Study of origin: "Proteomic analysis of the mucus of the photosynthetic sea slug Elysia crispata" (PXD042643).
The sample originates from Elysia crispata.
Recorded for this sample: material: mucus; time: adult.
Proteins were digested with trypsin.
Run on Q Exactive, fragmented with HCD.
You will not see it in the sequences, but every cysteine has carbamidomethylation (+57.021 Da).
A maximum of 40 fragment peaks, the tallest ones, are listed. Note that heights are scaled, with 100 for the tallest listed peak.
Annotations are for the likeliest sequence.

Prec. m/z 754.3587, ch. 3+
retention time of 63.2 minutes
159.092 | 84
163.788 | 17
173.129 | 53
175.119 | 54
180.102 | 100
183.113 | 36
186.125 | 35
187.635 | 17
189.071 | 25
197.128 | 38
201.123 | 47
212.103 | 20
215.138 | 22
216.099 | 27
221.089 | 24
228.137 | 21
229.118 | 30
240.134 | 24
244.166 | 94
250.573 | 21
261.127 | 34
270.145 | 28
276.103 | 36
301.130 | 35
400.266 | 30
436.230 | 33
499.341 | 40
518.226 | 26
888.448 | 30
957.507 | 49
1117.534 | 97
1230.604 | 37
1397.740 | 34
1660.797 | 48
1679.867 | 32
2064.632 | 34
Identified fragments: 1117.534 is y9 | 244.166 is y2 | 159.092 is imm(W) | 957.507 is y8 | 499.341 is y4 | 1230.604 is y10 | 276.103 is b3 | 301.130 is internal GGW | 400.266 is y3 | 189.071 is b2
Assignment: MGSLNVGGWEICDDDLVRPK (probable)
Bonds covered: 8 of 19; Taxon: Elysia crispata; Measured neutral mass: 2260.054 Da; Order not shown by the fragments: M1-G2, L4-E10, D13-L16, P19-K20